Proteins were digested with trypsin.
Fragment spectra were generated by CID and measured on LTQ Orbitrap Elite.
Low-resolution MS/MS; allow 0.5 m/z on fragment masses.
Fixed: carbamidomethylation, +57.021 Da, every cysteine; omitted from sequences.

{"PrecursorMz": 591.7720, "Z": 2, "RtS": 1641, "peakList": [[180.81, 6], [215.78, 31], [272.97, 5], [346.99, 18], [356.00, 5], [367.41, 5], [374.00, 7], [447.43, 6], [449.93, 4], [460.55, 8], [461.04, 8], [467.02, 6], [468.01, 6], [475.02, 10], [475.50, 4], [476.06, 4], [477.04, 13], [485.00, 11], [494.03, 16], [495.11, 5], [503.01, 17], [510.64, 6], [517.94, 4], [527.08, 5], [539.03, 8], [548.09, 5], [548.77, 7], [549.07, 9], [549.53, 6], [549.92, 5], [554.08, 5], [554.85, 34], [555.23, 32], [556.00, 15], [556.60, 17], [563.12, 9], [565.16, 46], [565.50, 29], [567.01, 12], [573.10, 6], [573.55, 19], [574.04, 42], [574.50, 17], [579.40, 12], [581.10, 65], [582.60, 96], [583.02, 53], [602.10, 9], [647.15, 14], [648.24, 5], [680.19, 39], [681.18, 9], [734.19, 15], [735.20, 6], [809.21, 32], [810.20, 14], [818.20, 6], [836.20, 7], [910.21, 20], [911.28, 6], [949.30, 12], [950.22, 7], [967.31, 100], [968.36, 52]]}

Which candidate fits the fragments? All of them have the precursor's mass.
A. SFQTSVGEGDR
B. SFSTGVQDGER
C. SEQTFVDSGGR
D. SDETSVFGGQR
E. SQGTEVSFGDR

E, peptide SQGTEVSFGDR. Tally of matched b and y ions: 5 for A, 4 for B, 1 for C, 1 for D and 14 for E.

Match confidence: very high
Explained peaks: y3 (346.99) | y4 (494.03) | y5 (581.10) | y6 (680.19) | y7 (809.21) | y8 (910.21) | y9 (967.31) | y10²⁺ (548.09) | b4 (374.00) | b5 (503.01) | b6 (602.10) | b8 (836.20) | y4-NH3 (477.04) | y5-H2O (563.12) | y9-H2O (949.30) | b4-H2O (356.00) | b5-H2O (485.00) | b8-H2O (818.20) | a5 or y9-H2O²⁺ (475.02) | precursor-H2O²⁺ (582.60) | y4+i (495.11) | y6+i (681.18) | y7+i (810.20) | y8+i (911.28) | y9+i (968.36)